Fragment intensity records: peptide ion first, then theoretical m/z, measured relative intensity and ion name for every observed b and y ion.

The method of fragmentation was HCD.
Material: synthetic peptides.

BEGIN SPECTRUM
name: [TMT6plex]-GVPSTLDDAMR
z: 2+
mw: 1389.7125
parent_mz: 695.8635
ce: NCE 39
m/z;abundance;ion
175.119;0.60;y1
287.192;0.72;b1
306.159;0.06;y2
377.197;1.00;y3
386.260;0.94;b2
492.223;0.61;y4
570.345;0.10;b4
607.250;0.05;y5
671.393;0.23;b5
784.477;0.05;b6
821.382;0.04;y7
899.504;0.20;b7
908.414;0.07;y8
1005.467;0.57;y9
1014.531;0.28;b8
1085.568;0.08;b9
1104.535;0.06;y10
1216.608;0.05;b10
END SPECTRUM

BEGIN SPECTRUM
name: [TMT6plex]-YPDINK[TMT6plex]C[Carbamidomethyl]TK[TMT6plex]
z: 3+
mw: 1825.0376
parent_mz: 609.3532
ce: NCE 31
m/z;abundance;ion
376.276;0.08;y1
393.234;0.49;b1
477.323;0.05;y2
497.810;0.05;y4++
554.831;0.07;y5++
595.353;0.08;b6++
605.313;0.38;b3
611.373;0.71;y6++
637.354;0.07;y3
668.887;0.02;y7++
675.368;0.04;b7++
717.413;1.00;y8++
725.892;0.02;b8++
832.440;0.02;b5
994.612;0.02;y4
1108.655;0.02;y5
END SPECTRUM

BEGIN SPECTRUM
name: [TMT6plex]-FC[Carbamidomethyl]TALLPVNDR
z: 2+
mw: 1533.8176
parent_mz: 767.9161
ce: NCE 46
m/z;abundance;ion
175.119;1.00;y1
290.146;0.10;y2
377.239;0.33;b1
404.189;0.07;y3
503.257;0.03;y4
537.269;0.30;b2
600.310;0.29;y5
638.317;0.56;b3
709.354;0.97;b4
713.394;0.09;y6
822.438;0.49;b5
826.478;0.05;y7
897.515;0.07;y8
935.522;0.09;b6
998.563;0.04;y9
1158.594;0.05;y10
END SPECTRUM

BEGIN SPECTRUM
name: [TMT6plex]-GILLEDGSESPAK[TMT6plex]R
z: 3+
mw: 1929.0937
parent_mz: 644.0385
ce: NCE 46
m/z;abundance;ion
175.119;0.47;y1
287.192;0.67;b1
350.737;0.09;y4++
394.253;0.20;y5++
400.276;0.89;b2
458.774;0.01;y6++
502.290;0.01;y7++
513.360;1.00;b3
530.801;0.17;y8++
532.377;0.03;y2
588.315;0.03;y9++
603.414;0.02;y3
626.444;0.40;b4
652.836;0.02;y10++
700.467;0.12;y4
709.378;0.03;y11++
755.486;0.16;b5
765.920;0.02;y12++
787.499;0.12;y5
870.513;0.18;b6
916.541;0.02;y6
927.535;0.07;b7
1003.573;0.02;y7
1014.567;0.04;b8
1060.595;0.14;y8
1143.609;0.02;b9
1175.622;0.05;y9
1230.641;0.01;b10
1304.664;0.05;y10
1417.748;0.05;y11
END SPECTRUM

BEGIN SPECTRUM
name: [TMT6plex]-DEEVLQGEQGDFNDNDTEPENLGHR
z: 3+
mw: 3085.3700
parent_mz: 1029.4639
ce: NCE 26
m/z;abundance;ion
175.119;0.15;y1
312.178;0.07;y2
369.199;0.31;y3
411.714;0.28;y7++
474.240;0.04;b2
482.283;0.09;y4
526.760;0.16;y9++
584.273;0.03;y10++
596.326;0.12;y5
603.282;0.12;b3
641.295;0.21;y11++
698.808;0.07;y12++
702.351;0.35;b4
725.369;0.03;y6
755.829;0.10;y13++
815.435;0.46;b5
822.422;1.00;y7
829.364;0.24;y14++
886.877;0.05;y15++
915.388;0.13;y16++
943.493;0.51;b6
951.464;0.13;y8
979.417;0.05;y17++
1000.515;0.12;b7
1052.512;0.16;y9
1072.449;0.04;y19++
1129.557;0.26;b8
1167.539;0.06;y10
1257.616;0.15;b9
1281.582;0.07;y11
1314.637;0.04;b10
1396.609;0.07;y12
1429.664;0.12;b11
1510.652;0.05;y13
1576.733;0.04;b12
END SPECTRUM

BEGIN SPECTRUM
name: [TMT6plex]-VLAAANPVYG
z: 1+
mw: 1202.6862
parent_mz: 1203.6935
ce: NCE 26
m/z;abundance;ion
329.239;0.06;b1
435.224;0.05;y4
442.323;0.08;b2
513.360;0.17;b3
549.267;0.02;y5
584.397;0.27;b4
655.434;0.42;b5
762.378;0.01;y8
769.477;1.00;b6
866.530;0.07;b7
875.462;0.02;y9
965.598;0.29;b8
1128.661;0.22;b9
END SPECTRUM

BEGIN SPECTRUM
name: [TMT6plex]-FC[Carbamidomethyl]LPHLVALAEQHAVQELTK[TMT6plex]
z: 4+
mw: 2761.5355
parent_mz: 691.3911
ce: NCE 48
m/z;abundance;ion
376.276;0.30;y1
377.239;0.13;b1
442.736;1.00;b5++
477.323;0.28;y2
499.278;0.45;b6++
537.269;0.77;b2
548.812;0.35;b7++
584.331;0.41;b8++
590.407;0.17;y3
640.873;0.07;b9++
650.353;0.96;b3
676.392;0.03;b10++
719.450;0.10;y4
740.913;0.02;b11++
747.406;0.06;b4
847.509;0.10;y5
884.465;0.13;b5
946.577;0.10;y6
997.549;0.02;b6
1017.614;0.05;y7
1096.617;0.01;b7
END SPECTRUM

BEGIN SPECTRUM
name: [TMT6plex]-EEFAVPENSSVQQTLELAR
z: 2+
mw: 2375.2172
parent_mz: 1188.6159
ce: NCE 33
m/z;abundance;ion
175.119;0.10;y1
246.156;0.02;y2
359.213;0.13;b1
488.255;0.34;b2
601.367;0.03;y5
635.324;0.45;b3
702.414;0.04;y6
706.361;1.00;b4
786.405;0.01;y14++
805.429;0.63;b5
830.473;0.03;y7
958.532;0.05;y8
1031.525;0.03;b7
1057.600;0.03;y9
1144.632;0.05;y10
1231.664;0.05;y11
1319.632;0.02;b10
1345.707;0.08;y12
1418.700;0.02;b11
1474.750;0.03;y13
1546.759;0.01;b12
1571.802;0.76;y14
1670.871;0.08;y15
1741.908;0.06;y16
1888.976;0.04;y17
END SPECTRUM

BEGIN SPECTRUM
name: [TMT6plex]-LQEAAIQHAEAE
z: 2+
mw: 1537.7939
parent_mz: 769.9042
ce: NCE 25
m/z;abundance;ion
219.098;0.03;y2
343.254;0.03;b1
419.177;0.03;y4
471.313;0.01;b2
556.236;0.18;y5
560.819;0.41;b8++
596.338;0.62;b9++
600.355;0.04;b3
660.859;1.00;b10++
671.393;0.03;b4
684.295;0.05;y6
696.378;0.74;b11++
742.430;0.09;b5
797.379;0.02;y7
855.514;0.10;b6
939.453;0.01;y9
983.572;0.16;b7
1120.631;0.02;b8
END SPECTRUM

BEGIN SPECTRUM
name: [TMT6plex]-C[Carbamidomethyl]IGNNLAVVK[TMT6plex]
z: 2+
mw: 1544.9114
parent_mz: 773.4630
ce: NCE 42
m/z;abundance;ion
376.276;1.00;y1
390.201;0.91;b1
475.344;0.38;y2
503.285;0.22;b2
560.306;0.14;b3
574.413;0.21;y3
645.450;0.21;y4
674.349;0.26;b4
758.534;0.07;y5
788.392;0.58;b5
872.577;0.04;y6
901.476;0.28;b6
972.513;0.30;b7
1043.641;0.05;y8
1071.582;0.10;b8
1170.650;0.02;b9
END SPECTRUM

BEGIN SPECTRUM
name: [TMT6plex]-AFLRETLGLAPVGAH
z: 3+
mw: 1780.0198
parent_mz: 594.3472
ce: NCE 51
m/z;abundance;ion
156.077;1.00;y1
227.114;0.08;y2
284.135;0.06;y3
301.207;0.11;b1
359.234;0.03;b4++
383.204;0.01;y4
423.755;0.02;b5++
448.276;0.13;b2
474.279;0.02;b6++
480.257;0.01;y5
530.821;0.02;b7++
559.332;0.19;b8++
561.360;0.07;b3
615.874;0.08;b9++
651.393;0.02;b10++
1117.657;0.05;b8
1230.741;0.02;b9
END SPECTRUM

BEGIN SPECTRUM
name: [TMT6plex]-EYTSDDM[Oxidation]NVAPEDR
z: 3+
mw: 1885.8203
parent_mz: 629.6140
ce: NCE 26
m/z;abundance;ion
175.119;0.14;y1
258.624;0.04;y4++
290.146;0.06;y2
474.216;0.02;y8++
516.241;0.65;y4
522.276;0.84;b2
587.278;1.00;y5
623.324;0.13;b3
632.759;0.03;y11++
686.347;0.18;y6
710.356;0.05;b4
800.390;0.18;y7
825.383;0.12;b5
940.410;0.09;b6
1087.445;0.03;b7
END SPECTRUM